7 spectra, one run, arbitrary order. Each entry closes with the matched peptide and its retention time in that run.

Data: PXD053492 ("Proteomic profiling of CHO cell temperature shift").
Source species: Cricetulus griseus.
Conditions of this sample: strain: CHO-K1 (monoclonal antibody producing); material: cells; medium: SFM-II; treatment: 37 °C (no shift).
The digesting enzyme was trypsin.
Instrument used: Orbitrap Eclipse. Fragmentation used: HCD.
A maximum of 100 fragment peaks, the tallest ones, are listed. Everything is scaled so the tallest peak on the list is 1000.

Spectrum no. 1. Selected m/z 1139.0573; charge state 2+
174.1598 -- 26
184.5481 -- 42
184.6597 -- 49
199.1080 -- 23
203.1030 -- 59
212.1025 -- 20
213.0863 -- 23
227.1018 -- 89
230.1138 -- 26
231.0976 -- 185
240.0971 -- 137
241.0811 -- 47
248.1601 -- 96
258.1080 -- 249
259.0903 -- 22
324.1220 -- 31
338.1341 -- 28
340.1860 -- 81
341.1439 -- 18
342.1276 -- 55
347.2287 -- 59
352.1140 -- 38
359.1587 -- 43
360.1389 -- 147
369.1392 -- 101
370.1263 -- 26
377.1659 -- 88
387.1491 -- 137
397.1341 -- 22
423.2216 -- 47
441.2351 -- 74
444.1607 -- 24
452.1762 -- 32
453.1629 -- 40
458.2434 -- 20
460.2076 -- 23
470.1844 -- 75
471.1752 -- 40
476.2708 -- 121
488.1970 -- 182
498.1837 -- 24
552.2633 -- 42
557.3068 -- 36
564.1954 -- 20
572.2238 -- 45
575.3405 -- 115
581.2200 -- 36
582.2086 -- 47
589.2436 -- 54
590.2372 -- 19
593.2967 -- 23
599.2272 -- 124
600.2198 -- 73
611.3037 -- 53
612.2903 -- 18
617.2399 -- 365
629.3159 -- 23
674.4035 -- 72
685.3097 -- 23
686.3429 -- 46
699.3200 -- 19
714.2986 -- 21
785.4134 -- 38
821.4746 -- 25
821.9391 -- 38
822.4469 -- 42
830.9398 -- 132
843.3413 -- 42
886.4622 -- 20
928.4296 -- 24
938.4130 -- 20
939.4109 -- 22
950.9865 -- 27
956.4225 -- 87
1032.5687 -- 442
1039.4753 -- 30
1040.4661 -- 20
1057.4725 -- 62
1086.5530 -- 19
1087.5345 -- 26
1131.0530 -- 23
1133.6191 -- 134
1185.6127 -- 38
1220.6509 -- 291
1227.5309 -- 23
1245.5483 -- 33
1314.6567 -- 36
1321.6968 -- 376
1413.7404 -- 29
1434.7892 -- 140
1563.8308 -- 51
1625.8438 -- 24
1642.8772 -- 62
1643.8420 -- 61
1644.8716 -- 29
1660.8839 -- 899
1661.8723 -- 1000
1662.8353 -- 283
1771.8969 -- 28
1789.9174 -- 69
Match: TEEQEPELTSTPNFVVEVTK (prob. 99%)
Annotation: internal TP (199.1080) | a2 (203.1030) | internal PN (212.1025) | b2-18 (213.0863) | internal EP (227.1018) | internal EQ-28 (230.1138) | b2 (231.0976) | internal EQ-18 (240.0971) | internal EE-18 (241.0811) | y2 (248.1601) | internal EQ (258.1080) | internal EE (259.0903) | internal PEL (340.1860) | b3-18 (342.1276) | y3 (347.2287) | b3 (360.1389) | internal EEQ-18 (369.1392) | internal EEQ (387.1491) | internal PELT (441.2351) | b4-18 (470.1844) | b4-17 (471.1752) | y4 (476.2708) | b4 (488.1970) | internal PNFVV (557.3068) | y5 (575.3405) | a5 (589.2436) | b5-18 (599.2272) | b5-17 (600.2198) | b5 (617.2399) | internal PELTST (629.3159) | y6 (674.4035) | b6 (714.2986) | y7 (821.4746) | y15-18^2+ (821.9391) | y15-18^2+ 13C (822.4469) | y15^2+ (830.9398) | b7 (843.3413) | y16-18^2+ (886.4622) | a8 (928.4296) | b8-18 (938.4130) | b8-18 13C (939.4109) | y17-17^2+ (950.9865) | b8 (956.4225) | y9 (1032.5687) | b9 (1057.4725) | y10 (1133.6191) | y11 (1220.6509) | b11-18 (1227.5309) | b11 (1245.5483) | y12 (1321.6968) | y13 (1434.7892) | y14 (1563.8308) | y15-18 (1642.8772) | y15-17 (1643.8420) | y15 (1660.8839) | y16-18 (1771.8969) | y16 (1789.9174)
RT (min): 97.0

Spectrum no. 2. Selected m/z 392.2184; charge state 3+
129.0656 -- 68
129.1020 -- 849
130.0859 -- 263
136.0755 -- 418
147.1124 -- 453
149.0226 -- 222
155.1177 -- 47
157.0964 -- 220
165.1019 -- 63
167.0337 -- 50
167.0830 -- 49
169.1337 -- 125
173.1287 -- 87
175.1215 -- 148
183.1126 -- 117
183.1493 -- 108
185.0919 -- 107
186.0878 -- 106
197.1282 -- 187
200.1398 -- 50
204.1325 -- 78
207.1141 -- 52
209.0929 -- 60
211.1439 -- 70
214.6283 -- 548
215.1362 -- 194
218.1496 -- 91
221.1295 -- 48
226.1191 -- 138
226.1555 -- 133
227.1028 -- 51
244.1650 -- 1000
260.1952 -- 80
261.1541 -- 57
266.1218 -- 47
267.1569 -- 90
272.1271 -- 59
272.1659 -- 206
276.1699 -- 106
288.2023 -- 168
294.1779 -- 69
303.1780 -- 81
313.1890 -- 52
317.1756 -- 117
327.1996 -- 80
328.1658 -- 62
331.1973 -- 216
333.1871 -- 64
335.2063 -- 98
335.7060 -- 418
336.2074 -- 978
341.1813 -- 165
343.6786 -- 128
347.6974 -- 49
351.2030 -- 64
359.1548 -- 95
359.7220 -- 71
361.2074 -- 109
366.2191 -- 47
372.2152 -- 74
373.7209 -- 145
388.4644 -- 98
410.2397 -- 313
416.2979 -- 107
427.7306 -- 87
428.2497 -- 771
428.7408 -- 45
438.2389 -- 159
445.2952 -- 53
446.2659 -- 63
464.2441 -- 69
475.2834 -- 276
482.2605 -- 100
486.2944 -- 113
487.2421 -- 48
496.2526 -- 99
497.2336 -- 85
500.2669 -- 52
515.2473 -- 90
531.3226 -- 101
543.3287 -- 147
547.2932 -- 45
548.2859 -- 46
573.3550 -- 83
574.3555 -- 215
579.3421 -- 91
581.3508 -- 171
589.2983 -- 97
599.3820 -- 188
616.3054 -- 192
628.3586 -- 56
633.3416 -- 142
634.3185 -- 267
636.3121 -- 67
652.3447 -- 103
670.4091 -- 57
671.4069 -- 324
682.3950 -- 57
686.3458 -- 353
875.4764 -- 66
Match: FKAEASLPSPK (prob. 99%)
Annotation: y1-18 (129.1020) | y1-17 (130.0859) | y1 (147.1124) | y3-18^2+ (157.0964) | b3-18^2+ (165.1019) | y4^2+ (214.6283) | y2-18 (226.1555) | y2 (244.1650) | b2 (276.1699) | y3-18 (313.1890) | y3 (331.1973) | internal AEAS (359.1548) | y4-18 (410.2397) | y4 (428.2497) | b6-18 (616.3054) | y6 (628.3586) | b6 (634.3185)
Probably co-isolated: HRPELIEYDKLR [z=4] - y2 (288.2023) | y3 (416.2979) | y4 (531.3226) | b5 (633.3416) | b7 (875.4764)
RT (min): 44.7

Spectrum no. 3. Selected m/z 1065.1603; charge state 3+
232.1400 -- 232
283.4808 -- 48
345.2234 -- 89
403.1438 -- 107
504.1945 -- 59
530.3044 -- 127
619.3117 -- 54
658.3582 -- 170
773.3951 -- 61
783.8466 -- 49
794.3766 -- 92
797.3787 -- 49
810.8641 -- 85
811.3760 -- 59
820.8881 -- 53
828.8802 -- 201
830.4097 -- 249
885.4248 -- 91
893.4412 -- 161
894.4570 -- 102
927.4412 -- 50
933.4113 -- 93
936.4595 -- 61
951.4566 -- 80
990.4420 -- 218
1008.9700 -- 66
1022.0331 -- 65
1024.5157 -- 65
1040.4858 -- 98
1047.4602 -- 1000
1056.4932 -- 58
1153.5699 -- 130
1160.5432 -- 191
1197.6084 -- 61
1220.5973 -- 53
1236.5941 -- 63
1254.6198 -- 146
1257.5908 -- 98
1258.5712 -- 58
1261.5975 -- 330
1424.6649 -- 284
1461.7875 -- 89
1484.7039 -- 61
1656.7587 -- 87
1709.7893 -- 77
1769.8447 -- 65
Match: VASGNDHLVM(+15.99)LTTEGDLYTLGC(+57.02)GDQGQLGR (prob. 99%)
Annotation: y2 (232.1400) | y3 (345.2234) | internal TEGD (403.1438) | y5 (530.3044) | y6 (658.3582) | y7 (773.3951) | b8 (794.3766) | b16^2+ (828.8802) | y8 (830.4097) | b17^2+ (885.4248) | b9 (893.4412) | y9 (990.4420) | b19-17^2+ (1008.9700) | b10 (1040.4858) | y10 (1047.4602) | b11 (1153.5699) | y11 (1160.5432) | b12-18 (1236.5941) | b12 (1254.6198) | y12 (1261.5975) | y13 (1424.6649) | b14 (1484.7039) | b16 (1656.7587) | y16 (1709.7893) | b17 (1769.8447)
RT (min): 100.7

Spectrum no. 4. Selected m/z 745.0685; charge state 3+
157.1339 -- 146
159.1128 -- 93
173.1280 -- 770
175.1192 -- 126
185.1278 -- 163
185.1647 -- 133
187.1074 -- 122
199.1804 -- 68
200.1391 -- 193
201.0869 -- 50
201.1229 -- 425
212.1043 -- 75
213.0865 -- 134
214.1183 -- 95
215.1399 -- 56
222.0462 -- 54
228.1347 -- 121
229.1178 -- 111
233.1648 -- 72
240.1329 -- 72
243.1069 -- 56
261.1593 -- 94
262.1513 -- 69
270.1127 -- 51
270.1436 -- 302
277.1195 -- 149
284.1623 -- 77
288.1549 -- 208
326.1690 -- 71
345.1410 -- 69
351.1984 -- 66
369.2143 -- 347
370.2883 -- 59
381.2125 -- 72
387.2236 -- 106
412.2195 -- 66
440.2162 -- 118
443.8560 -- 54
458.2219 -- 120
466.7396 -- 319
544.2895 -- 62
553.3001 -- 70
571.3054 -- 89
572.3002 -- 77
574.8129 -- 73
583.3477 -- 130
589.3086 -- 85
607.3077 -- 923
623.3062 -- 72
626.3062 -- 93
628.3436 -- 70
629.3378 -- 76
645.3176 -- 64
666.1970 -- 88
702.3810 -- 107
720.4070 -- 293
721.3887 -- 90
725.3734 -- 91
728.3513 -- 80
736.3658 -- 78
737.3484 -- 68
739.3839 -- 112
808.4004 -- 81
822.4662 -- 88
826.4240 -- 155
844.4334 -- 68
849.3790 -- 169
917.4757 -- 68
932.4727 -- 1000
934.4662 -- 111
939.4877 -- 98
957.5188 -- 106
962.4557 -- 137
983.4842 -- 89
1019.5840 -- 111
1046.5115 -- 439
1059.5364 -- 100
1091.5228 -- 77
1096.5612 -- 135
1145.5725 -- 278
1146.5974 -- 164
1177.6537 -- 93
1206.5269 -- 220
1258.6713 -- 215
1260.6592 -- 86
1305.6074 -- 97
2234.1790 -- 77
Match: SLSVLSSSTIIVNPDIPEAYK (prob. 99%)
Annotation: internal SV-28 (159.1128) | a2 (173.1280) | internal SV (187.1074) | internal EA (201.0869) | b2 (201.1229) | internal NP (212.1043) | internal PD (213.0865) | internal VN (214.1183) | internal TI (215.1399) | internal DI (229.1178) | b3-18 (270.1436) | b3 (288.1549) | internal PDI (326.1690) | b4-18 (369.2143) | y3 (381.2125) | b4 (387.2236) | internal NPDI (440.2162) | y8-17^2+ (458.2219) | y8^2+ (466.7396) | y5 (607.3077) | internal PDIPEA (623.3062) | y6-18 (702.3810) | b9-18 (844.4334) | y8 (932.4727) | b10-18 (957.5188) | y9 (1046.5115) | y10 (1145.5725) | y11 (1258.6713)
RT (min): 110.8

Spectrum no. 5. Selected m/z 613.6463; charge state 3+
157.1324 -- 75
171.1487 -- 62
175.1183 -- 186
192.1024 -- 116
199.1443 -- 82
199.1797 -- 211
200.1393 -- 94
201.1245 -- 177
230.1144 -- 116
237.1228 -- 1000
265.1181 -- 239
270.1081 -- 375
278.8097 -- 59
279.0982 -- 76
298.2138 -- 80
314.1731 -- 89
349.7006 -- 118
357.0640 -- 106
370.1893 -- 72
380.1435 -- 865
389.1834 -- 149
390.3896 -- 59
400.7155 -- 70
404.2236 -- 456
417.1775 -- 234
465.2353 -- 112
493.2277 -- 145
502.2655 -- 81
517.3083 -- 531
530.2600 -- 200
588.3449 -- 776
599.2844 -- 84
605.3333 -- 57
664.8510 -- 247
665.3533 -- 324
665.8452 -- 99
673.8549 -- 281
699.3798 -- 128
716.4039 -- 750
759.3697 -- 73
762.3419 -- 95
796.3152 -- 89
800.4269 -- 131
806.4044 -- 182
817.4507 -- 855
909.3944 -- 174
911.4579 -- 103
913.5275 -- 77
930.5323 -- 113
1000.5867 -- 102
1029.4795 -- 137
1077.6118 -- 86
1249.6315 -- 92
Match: TYDLPGDFLTQALTQR (prob. 99%)
Annotation: y1 (175.1183) | internal TQ (230.1144) | a2 (237.1228) | b2 (265.1181) | internal PGD (270.1081) | internal YD (279.0982) | y6-18^2+ (349.7006) | b3 (380.1435) | y7-17^2+ (400.7155) | y3 (404.2236) | internal PGDF (417.1775) | a4 (465.2353) | b4 (493.2277) | y4 (517.3083) | internal PGDFL (530.2600) | y5 (588.3449) | y12-18^2+ (664.8510) | y12-18^2+ 13C (665.3533) | y12^2+ (673.8549) | y6-17 (699.3798) | y6 (716.4039) | y7-17 (800.4269) | y7 (817.4507) | b8 (909.3944) | y8 (930.5323) | y9 (1077.6118)
RT (min): 122.5

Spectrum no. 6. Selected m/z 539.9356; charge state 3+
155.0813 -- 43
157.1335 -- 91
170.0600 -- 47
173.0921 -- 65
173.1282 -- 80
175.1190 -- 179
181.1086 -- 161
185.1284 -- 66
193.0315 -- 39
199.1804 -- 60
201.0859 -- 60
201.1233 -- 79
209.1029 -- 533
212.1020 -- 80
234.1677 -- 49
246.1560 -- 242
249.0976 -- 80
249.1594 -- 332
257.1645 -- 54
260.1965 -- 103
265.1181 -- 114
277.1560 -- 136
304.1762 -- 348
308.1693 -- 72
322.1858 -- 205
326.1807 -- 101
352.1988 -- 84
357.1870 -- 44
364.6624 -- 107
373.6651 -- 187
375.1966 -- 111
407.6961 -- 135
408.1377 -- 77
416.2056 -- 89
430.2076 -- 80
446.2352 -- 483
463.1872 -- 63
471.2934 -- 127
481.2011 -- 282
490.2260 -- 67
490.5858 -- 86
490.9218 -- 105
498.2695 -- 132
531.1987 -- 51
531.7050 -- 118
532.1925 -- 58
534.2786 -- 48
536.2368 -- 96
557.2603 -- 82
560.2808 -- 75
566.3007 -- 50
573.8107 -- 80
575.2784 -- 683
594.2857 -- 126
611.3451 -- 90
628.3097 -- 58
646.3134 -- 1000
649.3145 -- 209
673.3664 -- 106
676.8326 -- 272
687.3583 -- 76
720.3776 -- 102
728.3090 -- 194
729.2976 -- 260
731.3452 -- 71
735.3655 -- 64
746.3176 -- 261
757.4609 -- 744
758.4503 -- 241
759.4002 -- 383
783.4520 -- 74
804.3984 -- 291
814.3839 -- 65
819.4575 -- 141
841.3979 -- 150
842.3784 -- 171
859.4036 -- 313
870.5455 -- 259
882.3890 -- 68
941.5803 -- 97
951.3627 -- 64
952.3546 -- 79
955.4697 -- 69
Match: QHPGPGGDILAEAEAR (prob. 99%)
Annotation: internal PG (155.0813) | internal LA-28 (157.1335) | internal AE-28 (173.0921) | y1 (175.1190) | internal LA (185.1284) | internal AE (201.0859) | internal GPG (212.1020) | y2 (246.1560) | b2-17 (249.0976) | y3-18 (357.1870) | b8-18^2+ (364.6624) | b8^2+ (373.6651) | y3 (375.1966) | b9^2+ (430.2076) | y4 (446.2352) | internal PGPGGD (481.2011) | y5-18 (557.2603) | y5 (575.2784) | y13^2+ (628.3097) | y6 (646.3134) | y14^2+ (676.8326) | b8-18 (728.3090) | b8-17 (729.2976) | b8 (746.3176) | y7 (759.4002) | b9-18 (841.3979) | b9-17 (842.3784) | b9 (859.4036) | b10-17 (955.4697)
RT (min): 60.0

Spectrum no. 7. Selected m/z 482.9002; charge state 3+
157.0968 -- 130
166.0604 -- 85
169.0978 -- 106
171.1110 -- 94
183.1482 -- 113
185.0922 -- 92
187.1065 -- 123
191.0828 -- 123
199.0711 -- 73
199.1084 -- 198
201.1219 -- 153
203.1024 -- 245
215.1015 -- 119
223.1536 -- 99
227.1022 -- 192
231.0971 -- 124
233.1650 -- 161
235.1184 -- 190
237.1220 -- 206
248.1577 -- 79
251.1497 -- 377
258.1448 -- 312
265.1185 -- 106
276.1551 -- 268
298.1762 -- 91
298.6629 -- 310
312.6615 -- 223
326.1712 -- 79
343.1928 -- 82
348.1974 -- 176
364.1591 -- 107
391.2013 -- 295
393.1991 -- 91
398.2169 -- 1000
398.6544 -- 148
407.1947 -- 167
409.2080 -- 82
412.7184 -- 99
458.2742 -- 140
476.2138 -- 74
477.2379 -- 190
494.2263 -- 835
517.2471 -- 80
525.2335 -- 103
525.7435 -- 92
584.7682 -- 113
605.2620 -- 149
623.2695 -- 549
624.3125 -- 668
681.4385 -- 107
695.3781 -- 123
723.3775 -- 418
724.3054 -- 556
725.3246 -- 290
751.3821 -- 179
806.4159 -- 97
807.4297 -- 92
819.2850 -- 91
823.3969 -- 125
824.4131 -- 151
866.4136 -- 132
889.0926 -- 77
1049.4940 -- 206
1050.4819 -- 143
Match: FLHPEVTESMEK (prob. 99%)
Annotation: internal PE-28 (199.1084) | internal VT (201.1219) | internal TE-28 (203.1024) | internal LH-28 (223.1536) | internal PE (227.1022) | internal TE (231.0971) | a2 (233.1650) | internal HP (235.1184) | internal LH (251.1497) | y2-18 (258.1448) | y2 (276.1551) | b5^2+ (312.6615) | internal PEV (326.1712) | internal HPE (364.1591) | b3 (398.2169) | y3 (407.1947) | b7^2+ (412.7184) | y4-18 (476.2138) | b8^2+ (477.2379) | y4 (494.2263) | y10-18^2+ (584.7682) | y5-18 (605.2620) | y5 (623.2695) | b5 (624.3125) | b6 (723.3775) | b7-18 (806.4159)
RT (min): 54.2